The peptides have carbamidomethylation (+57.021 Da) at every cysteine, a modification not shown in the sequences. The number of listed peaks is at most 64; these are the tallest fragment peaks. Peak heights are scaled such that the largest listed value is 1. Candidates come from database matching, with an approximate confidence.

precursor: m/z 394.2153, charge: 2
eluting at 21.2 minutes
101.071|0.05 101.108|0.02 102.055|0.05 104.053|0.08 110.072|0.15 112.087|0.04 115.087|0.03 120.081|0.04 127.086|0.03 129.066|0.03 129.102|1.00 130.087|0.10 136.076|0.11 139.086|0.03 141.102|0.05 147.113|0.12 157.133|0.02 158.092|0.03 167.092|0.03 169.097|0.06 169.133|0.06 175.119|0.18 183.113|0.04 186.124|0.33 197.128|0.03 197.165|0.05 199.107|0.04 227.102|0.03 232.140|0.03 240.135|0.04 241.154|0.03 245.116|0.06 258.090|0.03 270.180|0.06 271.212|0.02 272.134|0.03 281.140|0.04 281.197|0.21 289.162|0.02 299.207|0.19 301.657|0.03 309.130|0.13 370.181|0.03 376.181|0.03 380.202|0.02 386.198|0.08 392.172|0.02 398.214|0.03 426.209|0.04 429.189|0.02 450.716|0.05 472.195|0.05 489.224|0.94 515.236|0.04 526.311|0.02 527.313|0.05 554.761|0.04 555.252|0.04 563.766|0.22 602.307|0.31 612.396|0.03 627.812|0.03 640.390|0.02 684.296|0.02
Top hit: GKLPCGR, probability 98%
Formula: C32H58N12O9S
Precursor mass error: -1.3 ppm
Bond coverage: 5 of 6
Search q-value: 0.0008
Order not shown by the fragments: G1-K2
Matched peaks:
mz,ion
101.108,imm K
112.087,imm R-NH3
158.092,y1-NH3
169.097,b2-NH3
175.119,y1
186.124,b2
232.140,y2
245.116,y4++
258.090,int. PC
271.212,a3
281.197,b3-H2O
299.207,b3
301.657,y5++
392.172,y3
472.195,y4-NH3
489.224,y4
602.307,y5

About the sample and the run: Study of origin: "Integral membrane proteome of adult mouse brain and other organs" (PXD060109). The sample comes from Mus musculus. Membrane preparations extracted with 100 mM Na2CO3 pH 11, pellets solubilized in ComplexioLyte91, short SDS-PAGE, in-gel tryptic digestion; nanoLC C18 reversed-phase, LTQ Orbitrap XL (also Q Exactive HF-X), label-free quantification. Conditions of this sample: genotype: wild type; material: lung; extract: integral membrane fraction (carbonate-extracted); time: adult. Proteins were proteolysed with trypsin.